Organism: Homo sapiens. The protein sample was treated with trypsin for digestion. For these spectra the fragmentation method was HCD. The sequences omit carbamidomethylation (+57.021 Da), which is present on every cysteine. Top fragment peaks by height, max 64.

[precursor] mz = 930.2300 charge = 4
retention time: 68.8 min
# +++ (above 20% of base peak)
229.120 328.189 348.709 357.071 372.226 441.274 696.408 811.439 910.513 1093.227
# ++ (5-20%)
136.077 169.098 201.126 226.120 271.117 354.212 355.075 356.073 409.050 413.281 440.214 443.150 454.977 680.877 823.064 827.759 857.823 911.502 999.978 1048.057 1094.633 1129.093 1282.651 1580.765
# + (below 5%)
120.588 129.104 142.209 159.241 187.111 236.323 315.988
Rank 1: VEVLPALTDN[Deamidated]YMYLVIDDETKEAAIVDPVQPQK - favoured; else VEVLPALTDNYMYLVIDDETKEAAIVDPVQPQK isolated at M+1 - outside chance
Observed mass: 3716.891 Da
Marked peaks, taking the likeliest candidate:
m/z 696.408: y6
m/z 328.189: b3
m/z 372.226: y3
m/z 229.120: b2
m/z 811.439: y7
m/z 910.513: y8
m/z 348.709: y6^2
m/z 441.274: b4
m/z 1093.227: y29^3
m/z 1094.633: y10
m/z 1048.057: y19^2
m/z 136.077: Imm-Y
m/z 440.214: internal DPVQ
m/z 226.120: internal QP
m/z 201.126: a2
m/z 413.281: a4
m/z 169.098: internal PA
m/z 129.104: y1-H2O